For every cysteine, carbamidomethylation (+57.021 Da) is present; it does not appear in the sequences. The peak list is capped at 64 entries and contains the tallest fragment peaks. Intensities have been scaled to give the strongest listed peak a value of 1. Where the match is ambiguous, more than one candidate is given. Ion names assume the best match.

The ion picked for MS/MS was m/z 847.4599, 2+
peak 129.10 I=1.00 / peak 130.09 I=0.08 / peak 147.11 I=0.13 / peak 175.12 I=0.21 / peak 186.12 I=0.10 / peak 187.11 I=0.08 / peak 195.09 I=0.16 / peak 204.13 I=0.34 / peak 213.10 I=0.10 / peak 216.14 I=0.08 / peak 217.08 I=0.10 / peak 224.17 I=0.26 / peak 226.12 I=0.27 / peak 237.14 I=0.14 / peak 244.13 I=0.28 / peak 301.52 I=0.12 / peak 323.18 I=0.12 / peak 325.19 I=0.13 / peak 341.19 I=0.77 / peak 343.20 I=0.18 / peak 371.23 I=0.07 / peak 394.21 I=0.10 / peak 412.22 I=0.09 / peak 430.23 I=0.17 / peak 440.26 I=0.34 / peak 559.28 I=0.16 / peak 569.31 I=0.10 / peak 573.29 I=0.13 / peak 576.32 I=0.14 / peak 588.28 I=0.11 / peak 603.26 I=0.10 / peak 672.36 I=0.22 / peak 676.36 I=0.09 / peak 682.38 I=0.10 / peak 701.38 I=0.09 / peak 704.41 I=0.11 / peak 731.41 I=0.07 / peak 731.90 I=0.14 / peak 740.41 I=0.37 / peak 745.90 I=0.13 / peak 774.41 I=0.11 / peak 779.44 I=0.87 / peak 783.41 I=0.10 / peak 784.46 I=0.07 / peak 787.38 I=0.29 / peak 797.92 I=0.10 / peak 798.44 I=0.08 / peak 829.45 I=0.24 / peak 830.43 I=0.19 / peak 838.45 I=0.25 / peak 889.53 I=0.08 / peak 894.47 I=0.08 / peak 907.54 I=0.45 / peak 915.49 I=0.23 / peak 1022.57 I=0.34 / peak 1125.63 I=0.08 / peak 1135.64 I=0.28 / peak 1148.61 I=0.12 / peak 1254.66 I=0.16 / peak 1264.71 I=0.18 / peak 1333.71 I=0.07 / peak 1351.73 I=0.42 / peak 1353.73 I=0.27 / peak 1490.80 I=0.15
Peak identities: y1 +K at 147.11 | y2 +G at 204.13 | y3 +H at 341.19 | y4 +V at 440.26 | y5 +E at 569.31 | y7 +PL at 779.44 | y8 +K at 907.54 | y9 +D at 1022.57 | y10 +L at 1135.64 | y11 +E at 1264.71 | y12 +S at 1351.73 | y12^2 at 676.36 | y13^2 +K at 740.41 | y14^2 +D at 797.92 | b3 +VDK at 343.20 | b4 +S at 430.23 | b5 +E at 559.28 | b6 +L at 672.36 | b7 +D at 787.38 | b8 +K at 915.49 | b10 +PL at 1125.63 | b11 +E at 1254.66 | b12 +V at 1353.73 | b13 +H at 1490.80 | b13^2 at 745.90 | b14^2 +G at 774.41 | y1-H2O at 129.10 | y1-NH3 at 130.09 | y2-H2O at 186.12 | y3-H2O at 323.18 | y8-H2O at 889.53 | y12-H2O at 1333.71 | y13-H2O^2 at 731.41 | y13-NH3^2 at 731.90 | b3-H2O at 325.19 | b4-H2O at 412.22 | a2 at 187.11 | precursor-H2O^2 at 838.45 | HG internal at 195.09 | KS internal at 216.14 | SE internal at 217.08 | VH internal at 237.14 | DK internal at 244.13 | PLEVH internal at 576.32
Likeliest peptide: VDKSELDKPLEVHGK
How sure: 99%
PTMs: none; Molecular formula: C74H124N20O25; Monoisotopic mass: 1692.9046 Da; Share of listed intensity explained: 79%; Bonds covered: 13 of 14; Precursor neutral mass: 1692.905 Da; Order not fixed by the main ion series: P9-L10

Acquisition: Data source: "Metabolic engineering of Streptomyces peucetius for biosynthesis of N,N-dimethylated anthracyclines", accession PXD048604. Sample: Streptomyces peucetius subsp. caesius. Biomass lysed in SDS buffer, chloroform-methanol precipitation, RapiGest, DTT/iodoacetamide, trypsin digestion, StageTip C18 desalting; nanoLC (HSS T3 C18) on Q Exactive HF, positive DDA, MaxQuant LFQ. The sample was digested using trypsin. Spectra were acquired by HCD fragmentation; the instrument was Q Exactive HF.